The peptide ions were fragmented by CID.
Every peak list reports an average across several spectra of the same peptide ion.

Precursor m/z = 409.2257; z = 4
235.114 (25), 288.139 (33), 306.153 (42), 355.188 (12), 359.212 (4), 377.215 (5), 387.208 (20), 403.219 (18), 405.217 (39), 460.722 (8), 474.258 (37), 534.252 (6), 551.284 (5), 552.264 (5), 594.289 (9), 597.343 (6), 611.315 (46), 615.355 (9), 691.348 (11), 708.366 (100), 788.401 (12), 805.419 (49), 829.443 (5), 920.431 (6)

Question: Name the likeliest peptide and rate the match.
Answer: HPAVPIVDPPHAIDR [very strong]

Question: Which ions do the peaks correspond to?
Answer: 708.366: y(6), 805.419: y(7), 611.315: y(5), 306.153: b(3), 405.217: b(4), 474.258: y(4), 288.139: b(3)-18, 235.114: b(2), 387.208: b(4)-18, 403.219: y(3), 788.401: y(7)-17, 691.348: y(6)-17, 594.289: y(5)-17, 615.355: b(6), 460.722: y(8)^2, 597.343: b(6)-18, 920.431: y(8), 534.252: PHAID internal, 829.443: b(8)